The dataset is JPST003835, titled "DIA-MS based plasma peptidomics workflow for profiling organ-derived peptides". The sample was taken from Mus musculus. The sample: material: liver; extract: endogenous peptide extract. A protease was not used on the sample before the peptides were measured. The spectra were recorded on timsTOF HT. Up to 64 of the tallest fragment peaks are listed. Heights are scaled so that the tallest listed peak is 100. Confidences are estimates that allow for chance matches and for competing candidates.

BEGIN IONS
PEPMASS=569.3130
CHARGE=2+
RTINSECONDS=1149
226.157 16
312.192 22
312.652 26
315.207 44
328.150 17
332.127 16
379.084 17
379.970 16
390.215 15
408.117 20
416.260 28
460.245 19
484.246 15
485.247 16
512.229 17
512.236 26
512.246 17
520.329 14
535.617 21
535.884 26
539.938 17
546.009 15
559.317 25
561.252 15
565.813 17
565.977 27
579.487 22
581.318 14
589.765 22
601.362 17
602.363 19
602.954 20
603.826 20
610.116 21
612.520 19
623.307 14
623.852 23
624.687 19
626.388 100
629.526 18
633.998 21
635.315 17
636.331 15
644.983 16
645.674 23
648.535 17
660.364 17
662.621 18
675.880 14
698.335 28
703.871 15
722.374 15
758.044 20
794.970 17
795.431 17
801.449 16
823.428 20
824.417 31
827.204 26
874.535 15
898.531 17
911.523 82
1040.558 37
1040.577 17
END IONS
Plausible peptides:
1) PEEGVPLTPKA (0.99)
PTMs: none
Monoisotopic mass: 1136.6077 Da
Precursor error: +3.3 ppm
Share of listed intensity explained: 27%
Backbone bonds with an ion: 5 of 10
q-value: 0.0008
Protein: Molybdenum cofactor biosynthesis protein 1 (Mocs1, Q5RKZ7)
Species: Mus musculus
Precursor neutral mass: 1136.611 Da
Order taken from the database: E3-V5, P6-L7, P9-A11
Fragment matches: y3+ (315.207); y6+ (626.388); y9+ (911.523); y10+ (1040.558); b5+ (512.236); b7+ (722.374); b8+ (823.428); a3+ (328.150); a8+ (795.431); PLT internal (312.192)